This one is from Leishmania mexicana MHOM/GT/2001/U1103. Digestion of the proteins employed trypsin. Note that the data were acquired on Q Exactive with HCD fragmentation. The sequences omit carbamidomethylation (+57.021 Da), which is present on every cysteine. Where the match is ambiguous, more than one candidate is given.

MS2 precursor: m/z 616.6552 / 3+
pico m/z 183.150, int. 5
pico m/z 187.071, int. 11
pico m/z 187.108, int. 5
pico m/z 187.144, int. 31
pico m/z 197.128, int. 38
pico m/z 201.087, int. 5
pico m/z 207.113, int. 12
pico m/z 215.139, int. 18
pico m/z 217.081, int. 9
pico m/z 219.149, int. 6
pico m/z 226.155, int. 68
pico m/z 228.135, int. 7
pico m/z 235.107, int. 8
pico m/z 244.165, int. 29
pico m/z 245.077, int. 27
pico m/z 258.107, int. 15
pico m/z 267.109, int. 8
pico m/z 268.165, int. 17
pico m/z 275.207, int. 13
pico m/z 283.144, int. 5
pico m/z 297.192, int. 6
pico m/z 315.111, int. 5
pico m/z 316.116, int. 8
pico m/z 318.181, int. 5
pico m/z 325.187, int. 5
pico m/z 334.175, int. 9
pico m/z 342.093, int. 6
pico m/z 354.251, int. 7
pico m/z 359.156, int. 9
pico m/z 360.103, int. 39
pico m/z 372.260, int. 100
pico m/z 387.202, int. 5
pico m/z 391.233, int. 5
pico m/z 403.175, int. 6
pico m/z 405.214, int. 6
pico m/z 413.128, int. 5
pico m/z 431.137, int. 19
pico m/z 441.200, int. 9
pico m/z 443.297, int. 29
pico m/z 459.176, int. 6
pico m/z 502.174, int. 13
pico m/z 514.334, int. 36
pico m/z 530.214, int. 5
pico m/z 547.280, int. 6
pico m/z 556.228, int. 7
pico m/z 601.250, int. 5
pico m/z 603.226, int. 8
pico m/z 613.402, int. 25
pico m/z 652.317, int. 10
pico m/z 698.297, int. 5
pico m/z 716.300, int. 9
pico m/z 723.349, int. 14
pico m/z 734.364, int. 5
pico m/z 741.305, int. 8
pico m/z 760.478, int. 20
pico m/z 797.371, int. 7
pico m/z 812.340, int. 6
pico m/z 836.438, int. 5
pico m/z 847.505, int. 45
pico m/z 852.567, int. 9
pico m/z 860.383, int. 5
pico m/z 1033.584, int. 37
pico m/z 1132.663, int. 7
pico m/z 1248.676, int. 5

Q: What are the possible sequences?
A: LTAADEDVWSFVAAPKK (secure)

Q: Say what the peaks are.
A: 187.07 = internal AD, 187.14 = a2, 197.13 = b2-H2O, 207.11 = internal SF-CO, 215.14 = b2, 217.08 = internal DE-CO, 226.16 = internal PK, 235.11 = internal SF, 245.08 = internal DE, 258.11 = internal AAD, 268.17 = b3-H2O, 275.21 = y2, 297.19 = internal APK, 316.12 = internal ADE, 318.18 = internal FVA, 334.18 = internal SFV, 342.09 = internal DED-H2O, 354.25 = y3-H2O, 359.16 = internal TAAD, 360.10 = internal DED, 372.26 = y3, 405.21 = internal SFVA, 431.14 = internal ADED, 443.30 = y4, 514.33 = y5, 613.40 = y6, 698.30 = b7-H2O, 760.48 = y7, 797.37 = b8-H2O, 847.51 = y8, 1033.58 = y9

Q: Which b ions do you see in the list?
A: b2.